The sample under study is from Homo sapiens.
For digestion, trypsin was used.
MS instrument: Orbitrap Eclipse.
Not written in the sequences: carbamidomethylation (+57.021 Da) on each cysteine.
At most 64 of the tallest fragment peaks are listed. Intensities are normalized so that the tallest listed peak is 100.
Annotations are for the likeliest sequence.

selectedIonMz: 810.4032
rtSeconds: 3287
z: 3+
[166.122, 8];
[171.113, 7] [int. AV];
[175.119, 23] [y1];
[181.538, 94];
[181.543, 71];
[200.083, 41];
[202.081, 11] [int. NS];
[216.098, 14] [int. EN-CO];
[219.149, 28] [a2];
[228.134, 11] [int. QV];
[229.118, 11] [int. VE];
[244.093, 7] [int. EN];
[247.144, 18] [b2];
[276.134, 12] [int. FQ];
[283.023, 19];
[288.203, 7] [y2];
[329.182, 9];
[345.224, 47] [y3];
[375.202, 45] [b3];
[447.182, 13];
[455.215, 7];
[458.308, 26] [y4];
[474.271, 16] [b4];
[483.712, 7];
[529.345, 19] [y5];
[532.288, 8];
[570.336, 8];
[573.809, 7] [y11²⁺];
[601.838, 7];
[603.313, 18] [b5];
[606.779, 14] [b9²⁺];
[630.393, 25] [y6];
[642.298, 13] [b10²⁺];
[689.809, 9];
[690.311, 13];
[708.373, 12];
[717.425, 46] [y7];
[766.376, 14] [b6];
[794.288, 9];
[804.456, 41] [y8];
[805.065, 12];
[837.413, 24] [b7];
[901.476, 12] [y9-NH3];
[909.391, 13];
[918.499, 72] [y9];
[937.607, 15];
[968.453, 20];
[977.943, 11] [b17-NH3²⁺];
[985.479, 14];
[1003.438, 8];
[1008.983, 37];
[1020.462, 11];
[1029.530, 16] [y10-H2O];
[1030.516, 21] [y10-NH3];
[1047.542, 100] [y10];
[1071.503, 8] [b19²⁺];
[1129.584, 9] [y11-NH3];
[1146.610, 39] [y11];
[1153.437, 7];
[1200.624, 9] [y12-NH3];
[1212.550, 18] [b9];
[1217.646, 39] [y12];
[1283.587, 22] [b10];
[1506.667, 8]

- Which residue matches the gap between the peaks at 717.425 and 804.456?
  For a gap of 87.031, the match is serine (S), with residue mass 87.032.

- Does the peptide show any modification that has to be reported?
  Affirmative: oxidation on M8 and succinylation on K9.

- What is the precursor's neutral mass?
  The m/z less the proton mass (1.00728), all multiplied by 3, is 2428.188 Da.

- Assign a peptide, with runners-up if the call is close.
  VFQVEYAM(+15.99)K(+100.02)AVENSSTAIGIR
Chance of being right: 90%

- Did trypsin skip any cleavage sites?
  Missed sites: 0.

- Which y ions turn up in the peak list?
  y1, y2, y3, y4, y5, y6, y7, y8, y9, y10, y11 and y12.